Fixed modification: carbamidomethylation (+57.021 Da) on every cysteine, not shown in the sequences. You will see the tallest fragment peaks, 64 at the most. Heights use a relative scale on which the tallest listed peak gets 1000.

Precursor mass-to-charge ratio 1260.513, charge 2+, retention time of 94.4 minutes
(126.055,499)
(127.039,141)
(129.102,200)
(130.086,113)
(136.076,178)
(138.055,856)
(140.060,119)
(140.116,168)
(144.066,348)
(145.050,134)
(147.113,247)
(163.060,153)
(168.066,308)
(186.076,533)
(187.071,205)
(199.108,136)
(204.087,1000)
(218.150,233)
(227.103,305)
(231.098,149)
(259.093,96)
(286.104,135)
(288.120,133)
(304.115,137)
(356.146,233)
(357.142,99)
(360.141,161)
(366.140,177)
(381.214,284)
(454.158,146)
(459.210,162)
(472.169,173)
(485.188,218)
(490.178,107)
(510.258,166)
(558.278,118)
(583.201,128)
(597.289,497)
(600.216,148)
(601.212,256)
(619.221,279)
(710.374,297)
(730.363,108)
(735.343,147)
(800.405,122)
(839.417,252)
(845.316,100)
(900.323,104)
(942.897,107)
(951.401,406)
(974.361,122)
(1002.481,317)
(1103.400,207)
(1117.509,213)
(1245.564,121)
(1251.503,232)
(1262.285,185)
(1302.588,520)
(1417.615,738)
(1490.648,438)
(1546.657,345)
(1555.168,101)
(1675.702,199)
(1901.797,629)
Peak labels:
| m/z | ion |
|---|---|
| 129.102 | y1-H2O |
| 130.086 | y1-NH3 |
| 136.076 | Y immonium |
| 147.113 | y1 |
| 187.071 | b2 |
| 199.108 | int(EP-CO) |
| 218.150 | y2 |
| 227.103 | int(EP) |
| 231.098 | int(ET) |
| 259.093 | int(EE) |
| 286.104 | int(TSD-H2O) |
| 288.120 | b3 |
| 304.115 | int(TSD) |
| 356.146 | int(EPE) |
| 357.142 | b4-H2O |
| 381.214 | y3 |
| 459.210 | int(ELSE) |
| 472.169 | b5-H2O |
| 485.188 | int(EPEE) |
| 490.178 | b5 |
| 510.258 | y4 |
| 597.289 | y5 |
| 600.216 | int(PEEED) |
| 601.212 | b6-H2O |
| 619.221 | b6 |
| 710.374 | y6 |
| 839.417 | y7 |
| 845.316 | b8 |
| 942.897 | y16-NH3++ |
| 951.401 | y16++ |
| 974.361 | b9 |
| 1002.481 | y8 |
| 1103.400 | b10 |
| 1117.509 | y9 |
| 1245.564 | y10 |
| 1251.503 | precursor-H2O++ |
| 1302.588 | y11 |
| 1417.615 | y12 |
| 1546.657 | y13 |
| 1675.702 | y14 |
| 1901.797 | y16 |
Peptide call: GETSDEPEEEDGQDYELSEYAK 99%
Modifications: none | Calculated mass: 2518.9983 Da | Cleavages seen: 18 of 21 | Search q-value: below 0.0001 | Protein: procollagen-proline 4-dioxygenase (692683, Q53EK0) | Location: 267-288 | Protein's organism: Bombyx mori | Observed mass: 2519.011 Da

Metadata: organism=Bombyx mori. Recorded for this sample: extract: HILIC glycopeptide enrichment, trypsin in-solution digest. Enzymatic digestion was performed using trypsin. Acquisition details: instrument Q Exactive HF, fragmentation HCD.